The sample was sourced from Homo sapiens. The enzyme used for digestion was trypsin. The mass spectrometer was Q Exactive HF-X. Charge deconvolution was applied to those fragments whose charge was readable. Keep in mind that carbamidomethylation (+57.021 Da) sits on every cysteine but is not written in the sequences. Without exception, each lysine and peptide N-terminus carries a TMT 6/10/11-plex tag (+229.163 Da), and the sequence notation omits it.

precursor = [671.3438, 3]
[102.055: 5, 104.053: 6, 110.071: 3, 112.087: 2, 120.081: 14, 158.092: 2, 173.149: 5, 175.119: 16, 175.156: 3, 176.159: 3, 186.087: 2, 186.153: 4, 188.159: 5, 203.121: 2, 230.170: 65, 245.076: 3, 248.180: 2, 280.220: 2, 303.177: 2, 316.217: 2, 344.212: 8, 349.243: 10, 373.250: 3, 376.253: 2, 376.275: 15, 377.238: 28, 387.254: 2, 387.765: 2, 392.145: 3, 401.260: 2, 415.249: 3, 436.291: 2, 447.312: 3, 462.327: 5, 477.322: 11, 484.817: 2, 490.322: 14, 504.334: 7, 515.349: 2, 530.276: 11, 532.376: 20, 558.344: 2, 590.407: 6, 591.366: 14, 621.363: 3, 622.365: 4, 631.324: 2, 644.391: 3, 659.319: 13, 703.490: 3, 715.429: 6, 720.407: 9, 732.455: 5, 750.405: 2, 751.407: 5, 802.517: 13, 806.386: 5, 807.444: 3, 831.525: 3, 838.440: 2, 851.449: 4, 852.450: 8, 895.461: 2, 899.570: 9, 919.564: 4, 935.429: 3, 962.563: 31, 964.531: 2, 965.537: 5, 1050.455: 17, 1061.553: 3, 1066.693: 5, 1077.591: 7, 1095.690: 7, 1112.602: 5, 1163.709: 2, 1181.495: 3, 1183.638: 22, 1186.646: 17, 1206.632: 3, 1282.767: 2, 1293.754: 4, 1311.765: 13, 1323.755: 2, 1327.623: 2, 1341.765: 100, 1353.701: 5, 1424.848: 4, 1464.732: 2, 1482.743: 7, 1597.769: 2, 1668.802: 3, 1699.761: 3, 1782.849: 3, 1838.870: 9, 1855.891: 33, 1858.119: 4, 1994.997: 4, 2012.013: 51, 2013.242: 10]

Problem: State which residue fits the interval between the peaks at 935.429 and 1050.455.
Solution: With a residue mass of 115.027, aspartate (D) matches the gap of 115.026.

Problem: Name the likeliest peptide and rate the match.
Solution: NADEFEDMVAEKR
Confidence: confident

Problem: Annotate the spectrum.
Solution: 175.119 (y1), 532.376 (y2), 732.455 (y4), 831.525 (y5), 962.563 (y6), 1077.591 (y7), 1206.632 (y8), 1353.701 (y9), 1482.743 (y10), 1597.769 (y11), 1668.802 (y12), 344.212 (b1), 415.249 (b2), 530.276 (b3), 659.319 (b4), 806.386 (b5), 935.429 (b6), 1050.455 (b7), 1181.495 (b8), 158.092 (y1-NH3), 515.349 (y2-NH3), 644.391 (y3-NH3), 715.429 (y4-NH3), 1464.732 (y10-H2O), 316.217 (a1), 387.254 (a2), 631.324 (a4), 2012.013 (precursor), 392.145 (internal DEF), 558.344 (internal AEK), 102.055 (immonium E), 104.053 (immonium M), 112.087 (immonium R-NH3), 120.081 (immonium F), 230.170 (intact tag)

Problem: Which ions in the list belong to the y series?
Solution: y1, y2, y4, y5, y6, y7, y8, y9, y10, y11 and y12.

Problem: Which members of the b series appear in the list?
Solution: b1, b2, b3, b4, b5, b6, b7 and b8.

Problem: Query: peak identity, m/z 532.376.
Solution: m/z 532.376 is y2: the last 2 residues (KR), charge 1+.

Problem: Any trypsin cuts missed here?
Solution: missed=1; after K12.